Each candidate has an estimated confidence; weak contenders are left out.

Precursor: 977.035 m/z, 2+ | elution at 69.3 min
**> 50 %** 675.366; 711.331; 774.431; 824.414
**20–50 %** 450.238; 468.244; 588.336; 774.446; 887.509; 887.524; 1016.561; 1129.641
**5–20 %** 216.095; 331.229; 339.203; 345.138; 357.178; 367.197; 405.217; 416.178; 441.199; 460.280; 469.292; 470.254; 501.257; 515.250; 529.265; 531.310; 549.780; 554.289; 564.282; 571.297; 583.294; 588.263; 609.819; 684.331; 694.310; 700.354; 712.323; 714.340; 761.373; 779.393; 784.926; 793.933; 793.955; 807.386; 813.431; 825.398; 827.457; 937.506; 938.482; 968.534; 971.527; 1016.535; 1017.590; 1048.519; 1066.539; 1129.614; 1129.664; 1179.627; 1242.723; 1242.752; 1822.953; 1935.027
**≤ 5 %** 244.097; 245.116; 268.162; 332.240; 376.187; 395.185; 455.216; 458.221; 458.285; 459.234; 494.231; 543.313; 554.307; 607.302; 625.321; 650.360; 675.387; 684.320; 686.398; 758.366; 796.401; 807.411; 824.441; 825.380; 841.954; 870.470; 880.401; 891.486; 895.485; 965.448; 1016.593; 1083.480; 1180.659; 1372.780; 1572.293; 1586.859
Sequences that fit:
#1 (-17.03)-QAAITNEILEIVSGAEALK (confidence 99%)
Modified residues: cyclisation to pyroglutamate on the N-terminus | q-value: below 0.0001 | From protein: ATP synthase gamma chain (atpG, A0A3M7LA47) | Organism: Chryseobacterium nematophagum | Neutral mass: 1952.055 Da | Order taken from the database: Q1-I4, A17-K19
Fragment ions:
y3	331.229
y4	460.280
y5	531.310
y6	588.336
y7	675.366
y8	774.431
y9	887.524
y10	1016.561
y11	1129.641
y12	1242.723
y13 2+	686.398
y15	1586.859
y15 2+	793.933
b4	367.197
b5	468.244
b7	711.331
b8	824.414
b9	937.506
b10	1066.539
b11	1179.627
y6-NH3	571.297
y15-H2O 2+	784.926
y16-NH3 2+	841.954
b5-H2O	450.238
b6-H2O	564.282
b7-NH3	694.310
b8-NH3	807.386
b10-H2O	1048.519
a4	339.203
int TNE	345.138
int NEI	357.178
int ITNE	458.221

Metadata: Biological source: Chryseobacterium nematophagum. Recorded for this sample: material: culture supernatant (secreted proteins); genotype: wild type; time: overnight culture; extract: TCA precipitation. Digestion protease: trypsin. Mass spectrometer: timsTOF HT.